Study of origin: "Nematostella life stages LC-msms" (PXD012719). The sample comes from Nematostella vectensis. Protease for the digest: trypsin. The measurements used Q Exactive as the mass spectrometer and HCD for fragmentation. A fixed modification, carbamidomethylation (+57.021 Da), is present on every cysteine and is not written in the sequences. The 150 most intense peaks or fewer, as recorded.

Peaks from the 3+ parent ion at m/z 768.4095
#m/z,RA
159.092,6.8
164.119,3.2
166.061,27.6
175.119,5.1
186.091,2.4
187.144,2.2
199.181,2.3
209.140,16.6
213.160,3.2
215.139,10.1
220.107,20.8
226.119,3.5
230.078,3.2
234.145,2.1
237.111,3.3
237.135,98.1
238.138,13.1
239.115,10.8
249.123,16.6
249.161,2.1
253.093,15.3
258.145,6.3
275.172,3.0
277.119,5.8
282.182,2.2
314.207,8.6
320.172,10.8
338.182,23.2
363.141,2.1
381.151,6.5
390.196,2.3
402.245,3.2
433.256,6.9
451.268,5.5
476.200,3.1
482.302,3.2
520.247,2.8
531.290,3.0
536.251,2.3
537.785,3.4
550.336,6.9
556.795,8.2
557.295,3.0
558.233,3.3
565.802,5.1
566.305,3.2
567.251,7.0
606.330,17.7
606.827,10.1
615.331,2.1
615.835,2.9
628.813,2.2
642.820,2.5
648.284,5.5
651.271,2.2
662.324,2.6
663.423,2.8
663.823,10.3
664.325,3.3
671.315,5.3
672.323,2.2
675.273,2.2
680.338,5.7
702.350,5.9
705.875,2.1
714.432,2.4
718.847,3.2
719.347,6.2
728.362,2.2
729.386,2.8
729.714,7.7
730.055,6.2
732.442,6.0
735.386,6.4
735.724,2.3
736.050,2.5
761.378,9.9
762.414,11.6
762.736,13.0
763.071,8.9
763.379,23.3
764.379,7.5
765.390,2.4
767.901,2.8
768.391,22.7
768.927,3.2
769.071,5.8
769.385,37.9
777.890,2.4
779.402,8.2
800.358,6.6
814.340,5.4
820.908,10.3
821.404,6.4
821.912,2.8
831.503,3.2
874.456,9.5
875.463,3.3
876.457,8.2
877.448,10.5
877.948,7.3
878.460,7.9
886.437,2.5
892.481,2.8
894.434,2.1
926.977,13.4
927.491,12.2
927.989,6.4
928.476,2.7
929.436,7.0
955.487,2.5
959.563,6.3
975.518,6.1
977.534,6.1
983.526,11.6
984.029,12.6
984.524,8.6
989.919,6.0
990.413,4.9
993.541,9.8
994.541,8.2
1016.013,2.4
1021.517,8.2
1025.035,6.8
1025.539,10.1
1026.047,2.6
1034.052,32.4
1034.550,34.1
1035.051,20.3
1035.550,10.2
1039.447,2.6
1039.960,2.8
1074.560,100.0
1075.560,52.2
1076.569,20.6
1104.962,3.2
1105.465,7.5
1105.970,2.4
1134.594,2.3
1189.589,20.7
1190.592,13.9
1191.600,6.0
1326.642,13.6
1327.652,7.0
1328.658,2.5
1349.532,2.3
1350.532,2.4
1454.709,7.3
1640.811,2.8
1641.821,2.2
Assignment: VHTIVISVQHDPTITMENLR
Chance of being right: 99%
PTMs: none; Elemental formula: C100H167N29O31S; Bond coverage: 16 of 19; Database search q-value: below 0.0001; Protein: S-adenosylmethionine synthase (NEMVEDRAFT_v1g237177, A7SEP5); Organism: Nematostella vectensis; Neutral mass: 2302.207 Da
Assigned peaks:
| m/z | ion |
|---|---|
| 175.119 | y1 |
| 187.144 | internal-TI-CO |
| 209.140 | a2 |
| 213.160 | internal-IV |
| 215.139 | internal-TI |
| 237.135 | b2 |
| 238.138 | b2+i |
| 239.115 | internal-HT |
| 253.093 | internal-HD |
| 314.207 | internal-TIV |
| 320.172 | b3-H2O |
| 338.182 | b3 |
| 381.151 | internal-QHD |
| 402.245 | y3 |
| 433.256 | b4-H2O |
| 451.268 | b4 |
| 531.290 | y4 |
| 537.785 | y9^2 |
| 550.336 | b5 |
| 606.330 | b11-H2O^2 |
| 606.827 | b11-H2O^2+i |
| 615.331 | b11^2 |
| 615.835 | b11^2+i |
| 662.324 | y5 |
| 663.423 | b6 |
| 663.823 | y11^2 |
| 664.325 | y11^2+i |
| 705.875 | b13-NH3^2 |
| 718.847 | y12-H2O^2 |
| 719.347 | y12-NH3^2 |
| 732.442 | b7-H2O |
| 735.386 | y19^3 |
| 735.724 | y19^3+i |
| 762.414 | precursor-H2O^3 |
| 762.736 | precursor-NH3^3 |
| 763.071 | precursor-NH3^3+i |
| 763.379 | y6 |
| 764.379 | y6+i |
| 820.908 | y14^2 |
| 821.404 | y14^2+i |
| 821.912 | y14^2+2i |
| 831.503 | b8-H2O |
| 876.457 | y7 |
| 877.448 | y15^2 |
| 877.948 | y15^2+i |
| 926.977 | y16^2 |
| 959.563 | b9-H2O |
| 983.526 | y17^2 |
| 984.029 | y17^2+i |
| 984.524 | y17^2+2i |
| 1025.035 | y18-H2O^2 |
| 1025.539 | y18-NH3^2 |
| 1026.047 | y18-NH3^2+i |
| 1034.052 | y18^2 |
| 1034.550 | y18^2+i |
| 1035.051 | y18^2+2i |
| 1035.550 | y18^2+3i |
| 1074.560 | y9 |
| 1075.560 | y9+i |
| 1076.569 | y9+2i |
| 1189.589 | y10 |
| 1190.592 | y10+i |
| 1191.600 | y10+2i |
| 1326.642 | y11 |
| 1327.652 | y11+i |
| 1328.658 | y11+2i |
| 1454.709 | y12 |
| 1640.811 | y14 |
| 1641.821 | y14+i |